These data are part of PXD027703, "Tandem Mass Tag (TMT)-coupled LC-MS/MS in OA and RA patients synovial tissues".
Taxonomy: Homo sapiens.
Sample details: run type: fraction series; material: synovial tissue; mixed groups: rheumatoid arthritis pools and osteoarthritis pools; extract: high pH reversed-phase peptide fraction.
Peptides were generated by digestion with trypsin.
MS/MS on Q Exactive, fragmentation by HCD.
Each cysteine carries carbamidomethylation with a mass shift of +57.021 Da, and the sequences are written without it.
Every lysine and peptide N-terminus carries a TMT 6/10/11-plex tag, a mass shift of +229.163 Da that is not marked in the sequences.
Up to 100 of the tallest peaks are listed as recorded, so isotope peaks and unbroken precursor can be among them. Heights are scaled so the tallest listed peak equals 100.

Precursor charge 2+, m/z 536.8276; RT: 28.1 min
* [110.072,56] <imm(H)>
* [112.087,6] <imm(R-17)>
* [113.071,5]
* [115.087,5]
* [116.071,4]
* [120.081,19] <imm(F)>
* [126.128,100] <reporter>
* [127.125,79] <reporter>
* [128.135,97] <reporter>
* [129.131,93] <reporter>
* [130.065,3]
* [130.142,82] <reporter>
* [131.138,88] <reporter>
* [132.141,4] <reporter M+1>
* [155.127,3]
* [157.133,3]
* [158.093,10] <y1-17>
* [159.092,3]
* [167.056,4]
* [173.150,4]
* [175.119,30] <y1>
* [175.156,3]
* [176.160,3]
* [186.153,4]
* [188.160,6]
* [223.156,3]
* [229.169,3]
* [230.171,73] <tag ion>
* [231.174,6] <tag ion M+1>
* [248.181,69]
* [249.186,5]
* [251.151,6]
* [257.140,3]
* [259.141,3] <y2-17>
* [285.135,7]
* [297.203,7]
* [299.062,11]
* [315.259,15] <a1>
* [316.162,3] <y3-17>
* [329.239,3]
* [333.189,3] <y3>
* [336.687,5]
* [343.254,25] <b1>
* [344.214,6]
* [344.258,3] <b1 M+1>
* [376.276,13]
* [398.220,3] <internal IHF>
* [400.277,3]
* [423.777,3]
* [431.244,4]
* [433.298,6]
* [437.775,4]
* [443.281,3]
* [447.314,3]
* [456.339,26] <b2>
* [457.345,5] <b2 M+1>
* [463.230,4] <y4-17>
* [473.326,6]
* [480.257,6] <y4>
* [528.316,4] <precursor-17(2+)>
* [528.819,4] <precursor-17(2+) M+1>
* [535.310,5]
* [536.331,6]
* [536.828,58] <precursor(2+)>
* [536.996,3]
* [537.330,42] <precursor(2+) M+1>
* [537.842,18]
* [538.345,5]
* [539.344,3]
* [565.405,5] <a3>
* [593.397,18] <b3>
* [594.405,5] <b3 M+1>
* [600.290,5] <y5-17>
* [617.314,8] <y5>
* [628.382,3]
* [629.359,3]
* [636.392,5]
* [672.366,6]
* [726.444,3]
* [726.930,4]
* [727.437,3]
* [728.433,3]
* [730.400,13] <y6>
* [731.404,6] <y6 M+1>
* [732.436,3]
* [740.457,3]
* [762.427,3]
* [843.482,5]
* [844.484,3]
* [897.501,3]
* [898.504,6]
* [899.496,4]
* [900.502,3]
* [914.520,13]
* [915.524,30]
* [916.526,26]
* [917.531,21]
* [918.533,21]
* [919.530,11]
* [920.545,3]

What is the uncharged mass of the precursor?
Take the m/z, subtract 1.00728, multiply what remains by 2, and you get 1071.641 Da.

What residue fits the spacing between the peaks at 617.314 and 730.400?
A residue mass of 113.084, that of leucine or isoleucine (L/I), matches the observed gap of 113.086.

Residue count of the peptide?
Its length is 7 residues.

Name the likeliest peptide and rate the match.
IIHFGTR, secure, 98%

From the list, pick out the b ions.
b1, b2 and b3.

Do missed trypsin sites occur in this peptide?
No site was missed.

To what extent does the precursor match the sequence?
The mass error is +1.3 ppm, as the calculated m/z is 536.8269.

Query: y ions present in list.
y1, y3, y4, y5 and y6.